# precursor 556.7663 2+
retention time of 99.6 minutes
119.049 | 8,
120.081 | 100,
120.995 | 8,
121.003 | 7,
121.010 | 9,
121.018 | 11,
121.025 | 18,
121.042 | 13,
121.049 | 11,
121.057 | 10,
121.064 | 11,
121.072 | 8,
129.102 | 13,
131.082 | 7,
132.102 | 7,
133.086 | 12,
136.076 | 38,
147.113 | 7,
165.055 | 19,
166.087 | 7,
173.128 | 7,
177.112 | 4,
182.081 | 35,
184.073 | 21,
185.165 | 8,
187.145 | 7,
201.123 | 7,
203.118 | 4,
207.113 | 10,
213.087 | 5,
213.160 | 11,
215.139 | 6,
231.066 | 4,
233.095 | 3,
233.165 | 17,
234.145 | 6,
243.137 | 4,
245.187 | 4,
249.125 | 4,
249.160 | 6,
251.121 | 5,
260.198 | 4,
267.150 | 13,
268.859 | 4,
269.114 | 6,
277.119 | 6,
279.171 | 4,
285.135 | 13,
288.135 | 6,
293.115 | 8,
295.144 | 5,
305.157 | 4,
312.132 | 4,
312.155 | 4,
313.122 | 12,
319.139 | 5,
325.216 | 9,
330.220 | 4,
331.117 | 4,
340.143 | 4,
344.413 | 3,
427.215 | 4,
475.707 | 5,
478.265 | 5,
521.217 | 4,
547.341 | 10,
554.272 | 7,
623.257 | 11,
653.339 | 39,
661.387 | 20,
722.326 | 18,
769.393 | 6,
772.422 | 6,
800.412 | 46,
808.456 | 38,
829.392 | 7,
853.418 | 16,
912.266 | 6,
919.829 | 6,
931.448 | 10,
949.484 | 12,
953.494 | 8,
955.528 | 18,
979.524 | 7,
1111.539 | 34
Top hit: HFPTAVFMY (confidence 99%)
Error: +1.8 ppm
Share of listed intensity explained: 31%
Bond coverage: 5 of 8
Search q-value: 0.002
Protein match: Mitochondrial inner membrane protein OXA1L (OXA1L, Q15070)
Protein's organism: Homo sapiens
Fragment ions:
ion	m/z
immonium F	120.08
immonium Y	136.08
y1	182.08
b2	285.14
y2	313.12
b5	554.27
b6	653.34
b7	800.41
b8	931.45

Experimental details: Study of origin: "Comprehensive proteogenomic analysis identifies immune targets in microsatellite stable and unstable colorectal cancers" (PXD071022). Derived from Homo sapiens. Experimental condition: material: primary tumor tissue (colon); clinical group: colorectal adenocarcinoma; extract: HLA class I peptides (W6/32 immunoprecipitation). Protease treatment was omitted before the peptides were measured. For these measurements the instrument was Orbitrap Ascend.